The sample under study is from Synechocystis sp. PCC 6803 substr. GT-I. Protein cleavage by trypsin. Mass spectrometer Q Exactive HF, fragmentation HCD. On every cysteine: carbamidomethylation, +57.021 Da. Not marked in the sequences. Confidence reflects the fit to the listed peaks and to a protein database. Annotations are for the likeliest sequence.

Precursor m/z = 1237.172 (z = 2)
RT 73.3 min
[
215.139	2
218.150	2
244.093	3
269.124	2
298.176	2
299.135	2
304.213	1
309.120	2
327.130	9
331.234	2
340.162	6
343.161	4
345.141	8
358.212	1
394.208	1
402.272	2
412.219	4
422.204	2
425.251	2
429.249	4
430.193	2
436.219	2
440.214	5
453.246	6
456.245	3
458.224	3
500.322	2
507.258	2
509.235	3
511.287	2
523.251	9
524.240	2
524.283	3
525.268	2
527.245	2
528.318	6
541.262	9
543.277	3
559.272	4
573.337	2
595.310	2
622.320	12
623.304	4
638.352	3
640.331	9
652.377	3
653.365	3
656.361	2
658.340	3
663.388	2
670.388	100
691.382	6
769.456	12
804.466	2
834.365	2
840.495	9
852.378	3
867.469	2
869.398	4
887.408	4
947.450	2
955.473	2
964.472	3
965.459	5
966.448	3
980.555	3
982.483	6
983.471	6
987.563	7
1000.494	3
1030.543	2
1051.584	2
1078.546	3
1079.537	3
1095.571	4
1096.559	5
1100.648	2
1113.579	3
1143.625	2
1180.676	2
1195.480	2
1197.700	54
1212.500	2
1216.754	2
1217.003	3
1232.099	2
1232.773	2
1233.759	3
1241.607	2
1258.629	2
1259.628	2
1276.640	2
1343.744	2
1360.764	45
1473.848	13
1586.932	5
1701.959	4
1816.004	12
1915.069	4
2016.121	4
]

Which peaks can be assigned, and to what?
ion	m/z
y2 +AK	218.150
y3 +I	331.234
y4 +A	402.272
y6 +GN	573.337
y7 +P	670.388
y8 +V	769.456
y9 +A	840.495
y10 +F	987.563
y11 +L	1100.648
y12 +P	1197.700
y13 +Y	1360.764
y14 +I	1473.848
y15 +L	1586.932
y16 +D	1701.959
y17 +N	1816.004
y18 +V	1915.069
y19 +T	2016.121
b2 +EN	244.093
b3 +T	345.141
b4 +L	458.224
b5 +T	559.272
b6 +V	658.340
b8 +ND	887.408
b9 +L	1000.494
b10 +I	1113.579
b11 +Y	1276.640
y7-17	653.365
y12-17	1180.676
y13-17	1343.744
b3-18	327.130
b4-18	440.214
b5-18	541.262
b6-18	640.331
b8-18	869.398
b9-18	982.483
b9-17	983.471
b10-18	1095.571
b10-17	1096.559
b11-18	1258.629
internal TL	215.139
internal PGN	269.124
internal PGNA	340.162
internal NDL	343.161
internal PLF	358.212
internal PLFA	429.249
internal TVND	430.193
internal PGNAI	453.246
internal NDLI	456.245
internal PGNAIA	524.283
internal PLFAV	528.318
b11-18 iso1	1259.628

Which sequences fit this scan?
ENTLTVNDLIYPLFAVPGNAIAK
Confidence: firm
Other candidates: none in contention

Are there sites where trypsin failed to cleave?
There are none.